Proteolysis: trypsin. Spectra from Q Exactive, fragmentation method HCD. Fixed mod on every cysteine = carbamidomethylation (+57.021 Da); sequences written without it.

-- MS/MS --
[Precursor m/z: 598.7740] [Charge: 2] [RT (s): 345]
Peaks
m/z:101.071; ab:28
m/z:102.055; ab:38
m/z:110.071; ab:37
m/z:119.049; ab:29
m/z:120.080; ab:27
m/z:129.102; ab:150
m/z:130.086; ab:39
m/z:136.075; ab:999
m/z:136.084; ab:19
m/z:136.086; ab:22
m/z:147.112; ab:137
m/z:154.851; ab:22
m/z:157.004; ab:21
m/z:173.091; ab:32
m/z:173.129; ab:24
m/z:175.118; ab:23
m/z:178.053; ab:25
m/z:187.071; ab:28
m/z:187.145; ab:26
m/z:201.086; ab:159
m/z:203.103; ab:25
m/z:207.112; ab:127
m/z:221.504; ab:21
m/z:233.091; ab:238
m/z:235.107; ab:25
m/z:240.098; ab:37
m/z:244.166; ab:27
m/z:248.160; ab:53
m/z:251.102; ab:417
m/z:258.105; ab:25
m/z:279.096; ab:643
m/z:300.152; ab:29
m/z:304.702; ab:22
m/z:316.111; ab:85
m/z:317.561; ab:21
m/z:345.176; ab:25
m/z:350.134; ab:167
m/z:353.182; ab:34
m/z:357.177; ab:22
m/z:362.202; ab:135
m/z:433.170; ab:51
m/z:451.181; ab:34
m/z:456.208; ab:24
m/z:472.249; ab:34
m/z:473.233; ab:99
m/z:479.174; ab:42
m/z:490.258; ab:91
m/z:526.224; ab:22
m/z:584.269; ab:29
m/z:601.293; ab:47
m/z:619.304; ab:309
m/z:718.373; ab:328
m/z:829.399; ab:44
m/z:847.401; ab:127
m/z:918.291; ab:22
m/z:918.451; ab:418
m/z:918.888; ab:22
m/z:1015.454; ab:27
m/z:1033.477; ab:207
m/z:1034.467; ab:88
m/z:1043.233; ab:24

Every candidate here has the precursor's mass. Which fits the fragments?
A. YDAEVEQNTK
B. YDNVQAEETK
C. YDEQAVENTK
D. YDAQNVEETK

A fits best.

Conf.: 99%
Assigned peaks: 101.071 (Q immonium); 102.055 (E immonium); 129.102 (y1-H2O); 130.086 (y1-NH3); 136.075 (Y immonium); 147.112 (y1); 173.091 (internal-AE-CO); 187.071 (internal-DA); 201.086 (internal-AE); 240.098 (internal-EQ-H2O); 248.160 (y2); 251.102 (a2); 258.105 (internal-EQ); 279.096 (b2); 300.152 (internal-AEV); 316.111 (internal-DAE); 345.176 (y3-NH3); 350.134 (b3); 357.177 (internal-VEQ); 362.202 (y3); 451.181 (a4); 472.249 (y4-H2O); 473.233 (y4-NH3); 479.174 (b4); 490.258 (y4); 601.293 (y5-H2O); 619.304 (y5); 718.373 (y6); 829.399 (y7-H2O); 847.401 (y7); 918.451 (y8); 1015.454 (y9-H2O); 1033.477 (y9)